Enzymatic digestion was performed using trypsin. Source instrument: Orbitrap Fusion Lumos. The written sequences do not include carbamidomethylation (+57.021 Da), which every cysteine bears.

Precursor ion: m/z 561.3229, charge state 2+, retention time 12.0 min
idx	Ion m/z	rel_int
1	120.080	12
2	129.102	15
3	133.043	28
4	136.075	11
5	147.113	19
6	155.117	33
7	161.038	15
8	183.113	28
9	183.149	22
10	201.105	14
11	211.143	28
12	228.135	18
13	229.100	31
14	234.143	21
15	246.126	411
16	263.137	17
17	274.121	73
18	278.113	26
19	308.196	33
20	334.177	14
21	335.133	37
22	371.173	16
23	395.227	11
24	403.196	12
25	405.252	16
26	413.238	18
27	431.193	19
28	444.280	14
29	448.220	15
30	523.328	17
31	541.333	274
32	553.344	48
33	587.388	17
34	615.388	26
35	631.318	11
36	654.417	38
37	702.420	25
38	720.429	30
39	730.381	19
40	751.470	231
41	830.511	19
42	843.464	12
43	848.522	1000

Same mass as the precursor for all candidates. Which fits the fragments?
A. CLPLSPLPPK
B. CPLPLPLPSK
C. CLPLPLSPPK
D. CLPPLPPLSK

Candidate D. Matched b and y ions per candidate: 5 for A, 7 for B, 6 for C and 9 for D.

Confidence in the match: high, 99%
Assignments:
129.10	y1-18
133.04	a1
147.11	y1
183.15	internal LP-28
211.14	internal LP
234.14	y2
246.13	a2
274.12	b2
308.20	internal LPP
371.17	b3
395.23	internal PPLS
405.25	internal PPLP
444.28	y4
541.33	y5
615.39	internal PPLPPL
654.42	y6
751.47	y7
830.51	y8-18
848.52	y8